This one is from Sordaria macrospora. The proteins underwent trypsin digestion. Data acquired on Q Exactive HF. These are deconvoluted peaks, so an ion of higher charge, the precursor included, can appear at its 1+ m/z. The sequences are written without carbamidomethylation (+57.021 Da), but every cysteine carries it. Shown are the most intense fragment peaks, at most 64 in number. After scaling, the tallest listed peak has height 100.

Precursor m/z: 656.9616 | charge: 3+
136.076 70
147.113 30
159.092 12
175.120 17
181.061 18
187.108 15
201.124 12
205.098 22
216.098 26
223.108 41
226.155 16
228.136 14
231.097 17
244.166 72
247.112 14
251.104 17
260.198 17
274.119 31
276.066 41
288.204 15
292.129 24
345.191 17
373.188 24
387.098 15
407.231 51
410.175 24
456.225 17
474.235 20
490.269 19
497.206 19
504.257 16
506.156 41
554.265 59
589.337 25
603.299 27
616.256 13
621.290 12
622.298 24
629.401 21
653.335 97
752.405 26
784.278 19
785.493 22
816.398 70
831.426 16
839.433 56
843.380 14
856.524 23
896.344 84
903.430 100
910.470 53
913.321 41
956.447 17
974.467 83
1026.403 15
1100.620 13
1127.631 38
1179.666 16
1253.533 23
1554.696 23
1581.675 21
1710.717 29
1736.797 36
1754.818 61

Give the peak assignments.
imm(Y) (136.076); y1 (147.113); SV internal (187.108); VT internal (201.124); b2 (205.098); SY-28 internal (223.108); y2-18 (226.155); TE internal (231.097); y2 (244.166); VM[Oxidation] internal (247.112); SY internal (251.104); b3-18 (274.119); CD internal (276.066); b3 (292.129); b4-18 (373.188); y3 (407.231); YVM[Oxidation] internal (410.175); b5-18 (474.235); y4-64 (490.269); SYVM[Oxidation] internal (497.206); TECD internal (506.156); y4 (554.265); y5-64 (589.337); b6 (621.290); y5 (653.335); y6 (816.398); y7-64 (839.433); b8 (896.344); y7 (903.430); y8-64 (910.470); y8 (974.467)

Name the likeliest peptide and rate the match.
1) FGSVTECDVASYVM[Oxidation]YPK - very high, 99%

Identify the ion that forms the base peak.
Ion: y7. m/z: 903.430. Corresponds to the last 7 residues (SYVMYPK), charge 1+.

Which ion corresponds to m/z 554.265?
The peak at m/z 554.265 comes from y4, that is, the last 4 residues (MYPK), charge 1+.

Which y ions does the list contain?
y1, y2, y3, y4, y5, y6, y7 and y8.